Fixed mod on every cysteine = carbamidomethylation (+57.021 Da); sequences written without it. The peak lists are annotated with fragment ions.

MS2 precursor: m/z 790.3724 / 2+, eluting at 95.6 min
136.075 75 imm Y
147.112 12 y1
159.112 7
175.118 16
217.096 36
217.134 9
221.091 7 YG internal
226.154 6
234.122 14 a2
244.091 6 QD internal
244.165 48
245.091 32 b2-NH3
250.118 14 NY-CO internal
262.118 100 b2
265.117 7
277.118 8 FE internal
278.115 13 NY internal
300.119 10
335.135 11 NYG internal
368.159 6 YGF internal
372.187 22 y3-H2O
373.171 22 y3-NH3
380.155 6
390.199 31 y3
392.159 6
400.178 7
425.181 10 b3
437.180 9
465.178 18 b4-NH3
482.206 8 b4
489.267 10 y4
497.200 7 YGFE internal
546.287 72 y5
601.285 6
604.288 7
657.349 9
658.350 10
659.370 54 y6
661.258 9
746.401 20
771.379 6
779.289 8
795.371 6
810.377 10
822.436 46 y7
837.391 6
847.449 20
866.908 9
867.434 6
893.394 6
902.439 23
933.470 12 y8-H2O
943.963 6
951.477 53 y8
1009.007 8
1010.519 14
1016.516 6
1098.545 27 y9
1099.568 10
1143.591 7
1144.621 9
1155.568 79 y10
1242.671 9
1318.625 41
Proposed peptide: FNYGFEYLGVQDK
Conf.: very high
Modifications: none
Intensity explained: 64%
Bonds covered: 10 of 12
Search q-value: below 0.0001
Protein: Cytoplasmic dynein 1 heavy chain 1 (DYNC1H1, Q14204)
Residues the ladder does not order: F1-N2, Q11-D12

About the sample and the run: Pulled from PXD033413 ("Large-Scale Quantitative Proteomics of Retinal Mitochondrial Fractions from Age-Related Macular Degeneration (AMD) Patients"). Sample: Homo sapiens. The sample: material: retinal pigment epithelium, organelle-enriched fraction; clinical group: early AMD (Minnesota Grading System stage 2). For digestion, trypsin was used. MS/MS acquired on Orbitrap Fusion Lumos.